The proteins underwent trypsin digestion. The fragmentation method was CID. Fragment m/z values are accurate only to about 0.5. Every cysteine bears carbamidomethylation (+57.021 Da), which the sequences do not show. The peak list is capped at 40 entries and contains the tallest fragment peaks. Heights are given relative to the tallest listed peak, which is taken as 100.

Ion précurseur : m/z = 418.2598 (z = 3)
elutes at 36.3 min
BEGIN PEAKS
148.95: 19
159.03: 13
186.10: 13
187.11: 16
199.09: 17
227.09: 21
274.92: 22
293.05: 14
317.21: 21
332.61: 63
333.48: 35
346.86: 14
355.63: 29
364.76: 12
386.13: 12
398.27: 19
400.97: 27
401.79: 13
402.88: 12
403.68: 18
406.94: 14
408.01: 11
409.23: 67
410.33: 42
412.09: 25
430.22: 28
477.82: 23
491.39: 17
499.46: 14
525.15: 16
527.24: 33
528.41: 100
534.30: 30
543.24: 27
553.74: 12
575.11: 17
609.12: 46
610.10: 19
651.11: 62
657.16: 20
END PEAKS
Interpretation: AELPNGKLLAVK, 0.95
Modifications: none
Formula: C57H101N15O16
Mass error: +2.0 ppm
Share of listed intensity explained: 17%
Bonds covered: 6 of 11
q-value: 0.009
Observed mass: 1251.758 Da
Stretches of unproven order: A1-E2, L3-N5, G6-K7, A10-V11
Fragment ions:
BEGIN PEAKS
148.95: 19 none
159.03: 13 none
186.10: 13 none
187.11: 16 none
199.09: 17 none
227.09: 21 none
274.92: 22 none
293.05: 14 none
317.21: 21 y_3
332.61: 63 none
333.48: 35 none
346.86: 14 none
355.63: 29 b_7²⁺
364.76: 12 y_7²⁺
386.13: 12 none
398.27: 19 none
400.97: 27 none
401.79: 13 none
402.88: 12 none
403.68: 18 none
406.94: 14 none
408.01: 11 none
409.23: 67 none
410.33: 42 none
412.09: 25 none
430.22: 28 y_4
477.82: 23 none
491.39: 17 none
499.46: 14 none
525.15: 16 b_5
527.24: 33 y_10²⁺
528.41: 100 none
534.30: 30 none
543.24: 27 y_5
553.74: 12 b_11²⁺
575.11: 17 none
609.12: 46 none
610.10: 19 none
651.11: 62 none
657.16: 20 none
END PEAKS